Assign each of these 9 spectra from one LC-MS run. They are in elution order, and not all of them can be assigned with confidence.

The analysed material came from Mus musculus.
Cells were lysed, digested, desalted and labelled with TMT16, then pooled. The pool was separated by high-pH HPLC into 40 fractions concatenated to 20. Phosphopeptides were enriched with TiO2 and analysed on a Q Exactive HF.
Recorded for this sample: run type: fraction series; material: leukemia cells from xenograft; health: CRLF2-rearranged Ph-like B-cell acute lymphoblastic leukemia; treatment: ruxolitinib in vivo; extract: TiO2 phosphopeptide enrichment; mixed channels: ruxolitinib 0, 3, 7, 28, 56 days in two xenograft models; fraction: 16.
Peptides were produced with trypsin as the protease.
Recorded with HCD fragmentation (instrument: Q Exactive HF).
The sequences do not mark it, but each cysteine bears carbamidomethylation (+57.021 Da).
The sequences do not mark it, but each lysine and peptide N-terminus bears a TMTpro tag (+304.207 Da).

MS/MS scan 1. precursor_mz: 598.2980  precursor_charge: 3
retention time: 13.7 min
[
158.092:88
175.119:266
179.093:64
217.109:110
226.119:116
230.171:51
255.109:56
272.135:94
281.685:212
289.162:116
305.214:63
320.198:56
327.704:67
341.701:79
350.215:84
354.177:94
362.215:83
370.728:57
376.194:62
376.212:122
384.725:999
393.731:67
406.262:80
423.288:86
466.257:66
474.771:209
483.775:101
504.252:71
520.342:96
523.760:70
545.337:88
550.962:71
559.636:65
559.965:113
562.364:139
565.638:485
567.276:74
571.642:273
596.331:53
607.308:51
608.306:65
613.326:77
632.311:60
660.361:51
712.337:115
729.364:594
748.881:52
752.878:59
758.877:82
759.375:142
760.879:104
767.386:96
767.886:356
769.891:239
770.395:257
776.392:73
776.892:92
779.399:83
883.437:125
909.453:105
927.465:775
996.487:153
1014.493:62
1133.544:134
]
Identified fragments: 175.119 -> y1, 289.162 -> y2, 376.194 -> y3, 504.252 -> y4, 632.311 -> y5, 729.364 -> y6, 927.465 -> y8, 406.262 -> b1, 562.364 -> b2, 281.685 -> b2^2+, 350.215 -> b3^2+, 158.092 -> y1-17, 272.135 -> y2-17, 712.337 -> y6-17, 909.453 -> y8-18, 996.487 -> y9-98, 1133.544 -> y10-98, 567.276 -> y10-98^2+, 545.337 -> b2-17, 341.701 -> b3-17^2+, 384.725 -> b4-98^2+, 483.775 -> b6-98^2+, 523.760 -> b6-18^2+, 596.331 -> b8-98^2+, 660.361 -> b9-98^2+, 565.638 -> parent-98^3+, 226.119 -> PQ internal, 354.177 -> PQQ internal, 305.214 -> tag ion
Candidate sequences:
* TRHS(+79.97)PTPQQSNR [high, 98%]

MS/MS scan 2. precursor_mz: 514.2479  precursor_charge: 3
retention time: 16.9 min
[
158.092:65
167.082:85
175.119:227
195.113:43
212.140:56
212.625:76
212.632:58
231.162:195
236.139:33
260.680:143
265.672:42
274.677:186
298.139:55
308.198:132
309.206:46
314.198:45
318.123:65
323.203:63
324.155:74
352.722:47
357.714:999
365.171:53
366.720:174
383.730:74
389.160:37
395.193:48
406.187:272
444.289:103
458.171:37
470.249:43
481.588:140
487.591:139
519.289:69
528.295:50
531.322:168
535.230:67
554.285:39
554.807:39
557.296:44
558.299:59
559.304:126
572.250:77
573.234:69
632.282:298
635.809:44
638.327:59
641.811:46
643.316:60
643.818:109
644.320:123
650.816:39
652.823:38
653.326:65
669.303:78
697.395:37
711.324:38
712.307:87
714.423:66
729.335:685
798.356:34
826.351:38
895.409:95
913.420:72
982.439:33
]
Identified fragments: 175.119 -> y1, 406.187 -> y3, 535.230 -> y4, 632.282 -> y5, 729.335 -> y6, 365.171 -> y6^2+, 231.162 -> b1^2+, 274.677 -> b2^2+, 323.203 -> b3^2+, 158.092 -> y1-17, 318.123 -> y2-17, 389.160 -> y3-17, 711.324 -> y6-18, 712.307 -> y6-17, 798.356 -> y7-98, 895.409 -> y8-98, 982.439 -> y9-98, 531.322 -> b2-17, 265.672 -> b2-18^2+, 314.198 -> b3-18^2+, 714.423 -> b4-98, 357.714 -> b4-98^2+, 519.289 -> b7-98^2+, 554.807 -> b8-98^2+, 481.588 -> parent-98^3+, 195.113 -> PP internal, 298.139 -> PEA internal, 324.155 -> PPE internal, 395.193 -> PPEA internal, 458.171 -> PEAC internal
Candidate sequences:
* RSPS(+79.97)PPEACR [fairly high, 90%]
* RS(+79.97)PSPPEACR [very low, 10%]
These differ only in where the modification sits.

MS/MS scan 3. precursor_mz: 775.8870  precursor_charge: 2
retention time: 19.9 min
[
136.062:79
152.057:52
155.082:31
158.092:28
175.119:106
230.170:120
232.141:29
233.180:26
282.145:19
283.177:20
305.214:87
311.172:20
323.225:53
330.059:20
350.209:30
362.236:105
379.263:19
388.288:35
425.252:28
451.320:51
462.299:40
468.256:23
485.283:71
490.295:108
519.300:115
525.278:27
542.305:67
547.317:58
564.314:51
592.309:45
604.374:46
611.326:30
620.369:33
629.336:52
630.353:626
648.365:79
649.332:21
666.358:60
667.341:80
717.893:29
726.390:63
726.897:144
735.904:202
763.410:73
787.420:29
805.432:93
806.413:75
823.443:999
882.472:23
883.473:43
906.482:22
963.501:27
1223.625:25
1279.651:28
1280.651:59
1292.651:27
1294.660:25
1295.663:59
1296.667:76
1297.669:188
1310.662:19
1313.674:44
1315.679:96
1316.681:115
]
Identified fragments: 175.119 -> y1, 232.141 -> y2, 485.283 -> y5, 542.305 -> y6, 629.336 -> y7, 726.390 -> y8, 823.443 -> y9, 362.236 -> b1, 490.295 -> b2, 547.317 -> b3, 158.092 -> y1-17, 468.256 -> y5-17, 525.278 -> y6-17, 611.326 -> y7-18, 805.432 -> y9-18, 806.413 -> y9-17, 906.482 -> y10-98, 963.501 -> y11-98, 630.353 -> b4-98, 462.299 -> a2, 726.897 -> parent-98^2+, 155.082 -> GP internal, 282.145 -> PPS internal, 311.172 -> GPGV internal, 305.214 -> tag ion
Candidate sequences:
* GQGT(+79.97)PPSGPGVGR [high, 99%]

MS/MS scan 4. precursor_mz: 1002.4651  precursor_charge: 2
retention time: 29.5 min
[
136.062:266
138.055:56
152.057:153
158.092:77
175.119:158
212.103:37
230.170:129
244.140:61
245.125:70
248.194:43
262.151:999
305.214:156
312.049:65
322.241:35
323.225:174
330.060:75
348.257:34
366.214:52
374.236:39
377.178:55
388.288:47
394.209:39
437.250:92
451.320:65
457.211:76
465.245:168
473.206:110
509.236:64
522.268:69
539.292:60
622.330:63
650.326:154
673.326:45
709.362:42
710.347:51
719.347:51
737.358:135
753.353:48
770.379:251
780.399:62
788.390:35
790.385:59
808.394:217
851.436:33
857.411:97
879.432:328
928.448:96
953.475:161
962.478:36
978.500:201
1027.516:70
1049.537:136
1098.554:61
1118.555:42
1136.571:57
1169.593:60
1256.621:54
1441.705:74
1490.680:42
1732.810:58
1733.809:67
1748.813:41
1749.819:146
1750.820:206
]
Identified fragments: 175.119 -> y1, 262.151 -> y2, 377.178 -> y3, 465.245 -> b1, 522.268 -> b2, 650.326 -> b3, 737.358 -> b4, 808.394 -> b5, 879.432 -> b6, 978.500 -> b7, 1049.537 -> b8, 1136.571 -> b9, 158.092 -> y1-17, 244.140 -> y2-18, 245.125 -> y2-17, 673.326 -> y7-98, 770.379 -> y8-98, 857.411 -> y9-98, 928.448 -> y10-98, 1027.516 -> y11-98, 1098.554 -> y12-98, 1169.593 -> y13-98, 1256.621 -> y14-98, 1441.705 -> y16-98, 719.347 -> b4-18, 790.385 -> b5-18, 1118.555 -> b9-18, 437.250 -> a1, 622.330 -> a3, 709.362 -> a4, 780.399 -> a5, 851.436 -> a6, 953.475 -> parent-98^2+, 212.103 -> PGG internal, 305.214 -> tag ion
Candidate sequences:
* CGQSAAVASPGGS(+79.97)IDSR [fairly high, 95%]

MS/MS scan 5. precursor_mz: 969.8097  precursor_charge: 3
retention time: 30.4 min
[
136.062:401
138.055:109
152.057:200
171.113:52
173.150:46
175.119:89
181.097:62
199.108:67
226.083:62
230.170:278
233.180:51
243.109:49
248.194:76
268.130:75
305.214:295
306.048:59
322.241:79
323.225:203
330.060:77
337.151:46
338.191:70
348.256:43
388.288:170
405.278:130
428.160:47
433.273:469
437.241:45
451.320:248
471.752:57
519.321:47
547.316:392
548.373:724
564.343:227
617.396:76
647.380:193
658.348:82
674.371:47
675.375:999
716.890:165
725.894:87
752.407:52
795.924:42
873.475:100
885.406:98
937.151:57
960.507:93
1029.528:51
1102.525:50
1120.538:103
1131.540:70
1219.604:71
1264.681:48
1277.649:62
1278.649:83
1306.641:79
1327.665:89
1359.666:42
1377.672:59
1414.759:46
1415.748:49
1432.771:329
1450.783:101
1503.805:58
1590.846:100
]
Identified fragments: 451.320 -> y1, 548.373 -> y2, 433.273 -> b1, 547.316 -> b2, 675.375 -> b3, 873.475 -> b5, 960.507 -> b6, 1120.538 -> b7, 1219.604 -> b8, 1306.641 -> b9, 1377.672 -> b10, 617.396 -> y3-98, 1264.681 -> y9-98, 1432.771 -> y11-98, 716.890 -> y11-98^2+, 1503.805 -> y12-98, 752.407 -> y12-98^2+, 1590.846 -> y13-98, 795.924 -> y13-98^2+, 658.348 -> b3-17, 1102.525 -> b7-18, 1359.666 -> b10-18, 1131.540 -> b19-98^2+, 405.278 -> a1, 519.321 -> a2, 647.380 -> a3, 1278.649 -> a9, 937.151 -> parent-98^3+, 171.113 -> PT-28 internal, 181.097 -> PT-18 internal, 199.108 -> PT internal, 243.109 -> NQ internal, 305.214 -> tag ion
Candidate sequences:
* QNQPTSCVSAPASSETSRS(+79.97)PK [medium, 80%]
* QNQPTSCVSAPASSETS(+79.97)RSPK [very low, 10%]
These differ only in where the modification sits.

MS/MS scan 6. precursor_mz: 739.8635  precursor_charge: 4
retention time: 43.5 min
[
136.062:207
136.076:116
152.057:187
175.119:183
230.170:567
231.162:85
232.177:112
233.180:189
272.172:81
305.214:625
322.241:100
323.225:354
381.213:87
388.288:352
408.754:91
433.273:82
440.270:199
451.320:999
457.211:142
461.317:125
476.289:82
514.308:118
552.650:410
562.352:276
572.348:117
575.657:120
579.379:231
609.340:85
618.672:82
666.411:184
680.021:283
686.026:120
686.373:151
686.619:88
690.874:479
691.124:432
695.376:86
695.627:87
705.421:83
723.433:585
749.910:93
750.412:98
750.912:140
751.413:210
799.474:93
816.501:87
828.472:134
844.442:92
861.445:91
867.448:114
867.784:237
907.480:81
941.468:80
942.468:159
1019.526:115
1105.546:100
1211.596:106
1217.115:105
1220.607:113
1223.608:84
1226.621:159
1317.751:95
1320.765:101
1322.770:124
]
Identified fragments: 451.320 -> y1, 579.379 -> y2, 666.411 -> y3, 723.433 -> y4, 461.317 -> b1, 231.162 -> b1^2+, 816.501 -> b4, 408.754 -> b4^2+, 514.308 -> b7^3+, 828.472 -> b8^2+, 552.650 -> b8^3+, 562.352 -> y2-17, 705.421 -> y4-18, 907.480 -> y6-98, 572.348 -> b2-17, 799.474 -> b4-17, 136.076 -> imm. Y, 305.214 -> tag ion
Candidate sequences:
* RQINYKEDS(+79.97)ES(+79.97)DGSQK [fairly high, 95%]

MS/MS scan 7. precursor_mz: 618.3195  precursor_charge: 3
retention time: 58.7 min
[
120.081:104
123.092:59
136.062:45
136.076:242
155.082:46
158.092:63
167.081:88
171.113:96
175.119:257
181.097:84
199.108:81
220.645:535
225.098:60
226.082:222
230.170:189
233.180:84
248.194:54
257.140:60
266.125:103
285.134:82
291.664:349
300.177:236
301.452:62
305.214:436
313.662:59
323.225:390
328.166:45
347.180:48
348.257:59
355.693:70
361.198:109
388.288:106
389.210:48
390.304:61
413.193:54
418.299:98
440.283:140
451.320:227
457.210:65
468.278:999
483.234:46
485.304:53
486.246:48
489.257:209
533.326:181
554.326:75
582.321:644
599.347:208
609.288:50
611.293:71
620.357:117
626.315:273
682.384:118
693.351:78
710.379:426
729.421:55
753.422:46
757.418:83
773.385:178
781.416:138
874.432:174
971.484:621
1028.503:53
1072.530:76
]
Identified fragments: 175.119 -> y1, 361.198 -> y2, 489.257 -> y3, 626.315 -> y4, 313.662 -> y4^2+, 773.385 -> y5, 874.432 -> y6, 971.484 -> y7, 486.246 -> y7^2+, 1072.530 -> y8, 468.278 -> b1, 582.321 -> b2, 710.379 -> b3, 781.416 -> b4, 158.092 -> y1-17, 609.288 -> y4-17, 440.283 -> a1, 554.326 -> a2, 682.384 -> a3, 753.422 -> a4, 171.113 -> TP-28 internal, 181.097 -> TP-18 internal, 199.108 -> TP internal, 257.140 -> FH-28 internal, 266.125 -> HQ internal, 285.134 -> FH internal, 413.193 -> FHQ internal, 483.234 -> PTFH internal, 611.293 -> PTFHQ internal, 120.081 -> imm. F, 136.076 -> imm. Y, 305.214 -> tag ion
Candidate sequences:
* YNQATPTFHQWR [high, 99%]

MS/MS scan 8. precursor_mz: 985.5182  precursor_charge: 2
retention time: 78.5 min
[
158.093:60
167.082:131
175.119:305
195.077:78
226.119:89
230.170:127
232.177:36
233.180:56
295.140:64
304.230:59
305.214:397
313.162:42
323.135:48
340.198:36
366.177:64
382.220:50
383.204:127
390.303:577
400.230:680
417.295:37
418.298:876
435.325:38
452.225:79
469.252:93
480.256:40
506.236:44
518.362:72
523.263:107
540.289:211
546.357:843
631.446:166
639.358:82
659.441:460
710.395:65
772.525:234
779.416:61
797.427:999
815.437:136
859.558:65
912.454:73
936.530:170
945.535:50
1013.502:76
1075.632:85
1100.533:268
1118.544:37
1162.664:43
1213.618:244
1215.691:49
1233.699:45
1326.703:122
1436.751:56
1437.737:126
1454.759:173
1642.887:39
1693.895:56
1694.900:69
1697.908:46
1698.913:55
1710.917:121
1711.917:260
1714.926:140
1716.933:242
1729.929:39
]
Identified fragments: 175.119 -> y1, 400.230 -> y3, 418.298 -> b1, 546.357 -> b2, 659.441 -> b3, 772.525 -> b4, 859.558 -> b5, 1075.632 -> b7, 1162.664 -> b8, 1233.699 -> b9, 158.093 -> y1-17, 382.220 -> y3-18, 383.204 -> y3-17, 469.252 -> y4-98, 540.289 -> y5-98, 639.358 -> y6-98, 710.395 -> y7-98, 797.427 -> y8-98, 912.454 -> y9-98, 1013.502 -> y10-98, 1100.533 -> y11-98, 1213.618 -> y12-98, 1326.703 -> y13-98, 1454.759 -> y14-98, 1215.691 -> b9-18, 390.303 -> a1, 518.362 -> a2, 631.446 -> a3, 936.530 -> parent-98^2+, 226.119 -> PQ internal, 305.214 -> tag ion
Candidate sequences:
* IQIISTDSAVAS(+79.97)PQR [high, 99%]

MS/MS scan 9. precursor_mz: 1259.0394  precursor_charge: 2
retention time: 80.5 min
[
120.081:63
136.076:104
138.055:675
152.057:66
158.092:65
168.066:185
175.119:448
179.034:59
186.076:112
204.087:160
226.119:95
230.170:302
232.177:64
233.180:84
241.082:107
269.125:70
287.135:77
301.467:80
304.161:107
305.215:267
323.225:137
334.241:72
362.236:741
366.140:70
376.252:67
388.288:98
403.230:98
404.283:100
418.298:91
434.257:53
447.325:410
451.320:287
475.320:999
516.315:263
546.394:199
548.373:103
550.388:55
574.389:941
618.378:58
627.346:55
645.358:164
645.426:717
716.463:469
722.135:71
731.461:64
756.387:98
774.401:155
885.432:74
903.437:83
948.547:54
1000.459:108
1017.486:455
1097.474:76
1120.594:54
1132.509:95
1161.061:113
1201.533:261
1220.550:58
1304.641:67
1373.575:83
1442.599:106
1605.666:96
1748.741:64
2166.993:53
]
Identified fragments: 175.119 -> y1, 304.161 -> y2, 403.230 -> y3, 516.315 -> y4, 645.358 -> y5, 774.401 -> y6, 903.437 -> y7, 1017.486 -> y8, 1132.509 -> y9, 362.236 -> b1, 475.320 -> b2, 574.389 -> b3, 645.426 -> b4, 716.463 -> b5, 158.092 -> y1-17, 287.135 -> y2-17, 627.346 -> y5-18, 756.387 -> y6-18, 885.432 -> y7-18, 1000.459 -> y8-17, 1201.533 -> y10-98, 1373.575 -> y12-98, 948.547 -> b7-98, 1120.594 -> b9-98, 334.241 -> a1, 447.325 -> a2, 546.394 -> a3, 136.076 -> imm. Y, 305.215 -> tag ion
Candidate sequences:
* GLVAAYS(+79.97)GDS(+79.97)DNEEELVER [high, 99%]